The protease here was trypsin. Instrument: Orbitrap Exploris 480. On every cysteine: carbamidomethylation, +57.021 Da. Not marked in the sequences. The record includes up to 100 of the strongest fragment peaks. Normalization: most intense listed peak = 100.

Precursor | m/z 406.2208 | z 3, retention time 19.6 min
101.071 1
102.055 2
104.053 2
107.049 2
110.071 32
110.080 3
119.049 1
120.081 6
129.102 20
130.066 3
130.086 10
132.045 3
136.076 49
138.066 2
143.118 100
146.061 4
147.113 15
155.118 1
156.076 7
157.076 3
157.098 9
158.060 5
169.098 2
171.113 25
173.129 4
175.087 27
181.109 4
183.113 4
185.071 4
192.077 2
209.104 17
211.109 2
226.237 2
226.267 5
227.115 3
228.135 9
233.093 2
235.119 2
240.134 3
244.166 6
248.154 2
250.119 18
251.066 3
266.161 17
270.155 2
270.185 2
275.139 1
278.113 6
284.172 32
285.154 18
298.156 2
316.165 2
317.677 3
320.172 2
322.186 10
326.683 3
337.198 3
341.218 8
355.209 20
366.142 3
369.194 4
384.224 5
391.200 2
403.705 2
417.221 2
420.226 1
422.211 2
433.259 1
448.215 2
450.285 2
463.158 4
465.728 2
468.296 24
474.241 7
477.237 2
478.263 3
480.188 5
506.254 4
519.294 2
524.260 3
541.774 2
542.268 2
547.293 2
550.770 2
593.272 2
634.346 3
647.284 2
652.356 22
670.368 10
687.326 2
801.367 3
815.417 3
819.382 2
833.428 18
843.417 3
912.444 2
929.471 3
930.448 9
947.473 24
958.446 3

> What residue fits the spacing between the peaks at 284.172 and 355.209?
Gap of 71.037 observed, consistent with residue mass 71.037 for alanine (A).

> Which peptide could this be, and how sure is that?
VGINYW[Oxidation]LAHK
Assignment confidence: 0.90
Could also be: none in contention

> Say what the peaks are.
110.071: immonium H | 129.102: a2+ | 130.086: y1-NH3+ | 136.076: immonium Y | 147.113: y1+ | 157.098: b2+ | 266.161: y2-H2O+ | 270.185: b3+ | 284.172: y2+ | 285.154: internal GIN | 322.186: internal LAH | 337.198: y3-H2O+ | 355.209: y3+ | 384.224: b4+ | 391.200: internal INY | 417.221: y6++ | 450.285: y4-H2O+ | 465.728: y7-NH3++ | 468.296: y4+ | 474.241: y7++ | 480.188: internal NYW[Oxidation] | 519.294: a5+ | 524.260: internal W[Oxidation]LAH | 547.293: b5+ | 593.272: internal INYW[Oxidation] | 670.368: y5+ | 833.428: y6+ | 930.448: y7-NH3+ | 947.473: y7+

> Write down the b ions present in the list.
b2, b3, b4 and b5.

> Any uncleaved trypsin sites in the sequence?
The peptide contains none.

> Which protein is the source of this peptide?
Alpha-lactalbumin (LALBA, P00711, Bos taurus), residues 118 to 127.